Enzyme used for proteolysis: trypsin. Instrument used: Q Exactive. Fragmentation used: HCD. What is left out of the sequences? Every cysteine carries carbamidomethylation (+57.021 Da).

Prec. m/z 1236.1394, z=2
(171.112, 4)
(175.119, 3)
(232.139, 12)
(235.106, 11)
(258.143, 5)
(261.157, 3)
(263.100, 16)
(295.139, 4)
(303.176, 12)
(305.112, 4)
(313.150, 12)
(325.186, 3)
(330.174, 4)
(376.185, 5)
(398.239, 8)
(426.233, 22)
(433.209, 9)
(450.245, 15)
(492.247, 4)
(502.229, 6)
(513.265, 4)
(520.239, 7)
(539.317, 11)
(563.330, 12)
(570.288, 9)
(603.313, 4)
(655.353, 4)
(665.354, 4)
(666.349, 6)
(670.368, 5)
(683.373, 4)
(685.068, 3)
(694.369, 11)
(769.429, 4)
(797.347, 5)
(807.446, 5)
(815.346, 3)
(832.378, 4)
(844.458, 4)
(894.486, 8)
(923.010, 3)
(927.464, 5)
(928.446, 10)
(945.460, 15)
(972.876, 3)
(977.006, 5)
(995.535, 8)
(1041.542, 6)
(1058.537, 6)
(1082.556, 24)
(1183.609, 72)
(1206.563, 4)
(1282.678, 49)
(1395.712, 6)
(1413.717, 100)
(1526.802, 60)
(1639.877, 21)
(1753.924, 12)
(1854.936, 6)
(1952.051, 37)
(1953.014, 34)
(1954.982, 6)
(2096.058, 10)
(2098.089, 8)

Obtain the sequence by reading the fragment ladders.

The 2+ precursor ion, m/z 1236.1394, has neutral mass 2470.264 Da.

Take water plus a proton (19.018) as the start and read the y series from the C-terminus:
y1 175.119: +156.101 = R
y2 232.139: +57.020 = G
y3 303.176: +71.037 = A
y4 450.245: +147.069 = F
y5 563.330: +113.085 = L/I
y6 694.369: +131.039 = M
y7 807.446: +113.077 = L/I
y8 894.486: +87.040 = S
y9 995.535: +101.049 = T
y10 1082.556: +87.021 = S
y11 1183.609: +101.053 = T
y12 1282.678: +99.069 = V
y13 1413.717: +131.039 = M
y14 1526.802: +113.085 = L/I
y15 1639.877: +113.075 = L/I
y16 1753.924: +114.047 = N
y ion 2096.058: +342.134 = an unread stretch
Last y ion to MH+: 375.21 = an unread stretch

Start at 1.007 (a proton) and follow the b series from the N-terminus:
b2 263.100: +262.093 = maybe D + F, or M + M; order not shown
b3 376.185: +113.085 = L/I
b4 433.209: +57.024 = G
b5 520.239: +87.030 = S
b ion 832.378: +312.139 = an unread stretch
b ion 945.460: +113.082 = L/I
b ion 1058.537: +113.077 = L/I

The complement of y 1753.924 lies 198.12 from b 520.239: maybe P + T; order not shown

Together the steps give <gap 262.093>LGS<gap 198.12>NLLMVTSTSLMLFAGR, with each open stretch written as its mass. L stands for leucine or isoleucine, which have the same mass.

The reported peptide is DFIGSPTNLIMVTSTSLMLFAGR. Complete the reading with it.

262.093: DF, 262.095 by calculation
198.12: PT, 198.100 by calculation
Calculated mass 2470.260 Da; observed 2470.264 Da.

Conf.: 99%
Assigned peaks:
1413.72  y13
1183.61  y11
1526.80  y14
1282.68  y12
1952.05  y18
1082.56  y10
426.23  internal PTNL
1639.88  y15
263.10  b2
945.46  b9
450.25  y4
313.15  internal PTN
1753.92  y16
563.33  y5
232.14  y2
303.18  y3
694.37  y6
235.11  a2
539.32  internal PTNLI
2096.06  y20
928.45  b9-NH3
433.21  b4
894.49  y8
995.54  y9
520.24  b5
1058.54  b10
1041.54  b10-NH3
1395.71  y13-H2O
502.23  b5-H2O
927.46  b9-H2O
376.19  b3
258.14  internal IGS
807.45  y7
171.11  internal IG
832.38  b8
295.14  internal PTN-H2O
492.25  a5
815.35  b8-NH3
175.12  y1
261.16  internal FI